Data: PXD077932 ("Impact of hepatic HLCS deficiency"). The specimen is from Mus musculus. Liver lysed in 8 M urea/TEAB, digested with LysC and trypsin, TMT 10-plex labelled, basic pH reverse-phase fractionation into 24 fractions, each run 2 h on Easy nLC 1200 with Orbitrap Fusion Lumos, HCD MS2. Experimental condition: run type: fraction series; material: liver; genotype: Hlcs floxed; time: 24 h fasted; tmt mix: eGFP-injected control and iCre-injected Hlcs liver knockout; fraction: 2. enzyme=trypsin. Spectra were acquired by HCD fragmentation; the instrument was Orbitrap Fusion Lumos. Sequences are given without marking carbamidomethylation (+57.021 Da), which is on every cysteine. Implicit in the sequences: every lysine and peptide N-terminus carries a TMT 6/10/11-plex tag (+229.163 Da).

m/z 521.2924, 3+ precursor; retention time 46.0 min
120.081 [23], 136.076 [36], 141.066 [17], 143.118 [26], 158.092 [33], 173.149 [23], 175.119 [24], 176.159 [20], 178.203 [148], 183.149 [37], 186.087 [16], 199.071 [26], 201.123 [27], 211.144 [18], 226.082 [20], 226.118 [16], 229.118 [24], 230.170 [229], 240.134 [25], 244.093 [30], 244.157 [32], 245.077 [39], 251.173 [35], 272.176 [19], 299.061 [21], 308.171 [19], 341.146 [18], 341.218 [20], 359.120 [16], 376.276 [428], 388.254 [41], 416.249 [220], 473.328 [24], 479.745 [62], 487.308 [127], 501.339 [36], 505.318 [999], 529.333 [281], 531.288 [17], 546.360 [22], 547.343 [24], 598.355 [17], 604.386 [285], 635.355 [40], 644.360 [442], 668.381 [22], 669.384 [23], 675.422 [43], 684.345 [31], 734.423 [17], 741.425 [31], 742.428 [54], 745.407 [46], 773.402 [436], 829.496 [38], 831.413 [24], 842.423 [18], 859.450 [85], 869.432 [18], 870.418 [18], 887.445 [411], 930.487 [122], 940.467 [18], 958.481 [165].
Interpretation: WLN[+0.9840]ENAVEK
ID confidence: confident, 99%
Alternatives: none
Calculated monoisotopic mass: 1560.8554 Da; Mass error: +0.0 ppm; Cleavages seen: 8 of 8; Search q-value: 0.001; Observed mass: 1560.855 Da; Order not fixed by the main ion series: none
Peak identities: 376.276 is y1; 505.318 is y2; 604.386 is y3; 675.422 is y4; 416.249 is b1; 529.333 is b2; 644.360 is b3; 773.402 is b4; 887.445 is b5; 958.481 is b6; 487.308 is y2-H2O; 244.157 is y2-H2O++; 869.432 is b5-H2O; 870.418 is b5-NH3; 940.467 is b6-H2O; 388.254 is a1; 501.339 is a2; 745.407 is a4; 859.450 is a5; 930.487 is a6; 158.092 is int(NA-CO); 186.087 is int(NA); 201.123 is int(LN[+0.9840]-CO); 226.082 is int(EN-H2O); 229.118 is int(LN[+0.9840]); 244.093 is int(EN); 245.077 is int(N[+0.9840]E); 359.120 is int(N[+0.9840]EN); 230.170 is intact tag